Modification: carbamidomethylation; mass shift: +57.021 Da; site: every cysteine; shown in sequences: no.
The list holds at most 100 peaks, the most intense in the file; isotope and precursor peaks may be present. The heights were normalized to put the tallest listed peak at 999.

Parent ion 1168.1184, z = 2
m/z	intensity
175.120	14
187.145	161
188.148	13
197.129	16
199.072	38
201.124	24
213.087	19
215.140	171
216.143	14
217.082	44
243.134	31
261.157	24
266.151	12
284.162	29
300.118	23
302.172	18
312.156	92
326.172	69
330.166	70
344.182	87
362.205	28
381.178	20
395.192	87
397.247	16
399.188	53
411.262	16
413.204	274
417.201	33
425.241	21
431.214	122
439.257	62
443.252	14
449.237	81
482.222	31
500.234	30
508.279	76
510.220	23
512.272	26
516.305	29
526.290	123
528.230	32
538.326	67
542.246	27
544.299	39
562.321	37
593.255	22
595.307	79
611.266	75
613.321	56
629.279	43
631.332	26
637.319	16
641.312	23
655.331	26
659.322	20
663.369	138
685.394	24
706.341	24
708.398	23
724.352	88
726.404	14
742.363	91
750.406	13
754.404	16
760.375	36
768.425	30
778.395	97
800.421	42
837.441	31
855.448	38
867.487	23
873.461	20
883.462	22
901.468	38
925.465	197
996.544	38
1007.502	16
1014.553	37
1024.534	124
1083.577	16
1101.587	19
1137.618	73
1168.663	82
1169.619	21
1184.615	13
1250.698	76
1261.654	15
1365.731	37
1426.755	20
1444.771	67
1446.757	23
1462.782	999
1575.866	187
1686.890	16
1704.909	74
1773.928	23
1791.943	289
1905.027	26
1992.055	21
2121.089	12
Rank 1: TIESISELPDLLVFDTLSTNK - 99%
PTMs: none | Molecular formula: C104H171N23O37 | Calculated monoisotopic mass: 2334.2206 Da | Error: +0.7 ppm | Intensity explained: 76% | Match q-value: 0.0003 | From protein: CDP-glycerol:poly(Glycerophosphate) glycerophosphotransferase (tagF1, A0ABY3Z5T2) | Organism: Streptomyces rimosus | Measured neutral mass: 2334.222 Da | Order taken from the database: T1-I2, N20-K21
Fragment ions: 187.15 is a2, 188.15 is a2 M+1, 197.13 is b2-H2O, 199.07 is int. ES-H2O, 201.12 is int. SI, 213.09 is int. PD, 215.14 is b2, 216.14 is b2 M+1, 217.08 is int. ES, 243.13 is int. IE, 261.16 is y2, 284.16 is int. TLS-H2O, 302.17 is int. TLS, 312.16 is int. IES-H2O, 326.17 is b3-H2O, 330.17 is int. IES, 344.18 is b3, 362.21 is y3, 413.20 is b4-H2O, 417.20 is int. ESIS, 431.21 is b4, 439.26 is int. LPDL, 443.25 is int. IESI, 449.24 is y4, 516.31 is a5, 526.29 is b5-H2O, 538.33 is int. PDLLV, 544.30 is b5, 562.32 is y5, 613.32 is b6-H2O, 631.33 is b6, 663.37 is y6, 685.39 is int. PDLLVF, 742.36 is b7-H2O, 760.38 is b7, 778.40 is y7, 855.45 is b8-H2O, 873.46 is b8, 925.47 is y8, 1007.50 is y9-NH3, 1024.53 is y9, 1137.62 is y10, 1250.70 is y11, 1365.73 is y12, 1444.77 is y13-H2O, 1462.78 is y13, 1575.87 is y14, 1686.89 is y15-H2O, 1704.91 is y15, 1773.93 is b16, 1791.94 is y16, 1905.03 is y17, 1992.06 is y18, 2121.09 is y19

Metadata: This sample is of Streptomyces rimosus subsp. rimosus origin. Conditions of this sample: material: cells. For digestion, trypsin was used. The peptides were measured on Q Exactive HF. Fragment m/z values are singly charged equivalents where a charge could be assigned, and as recorded otherwise.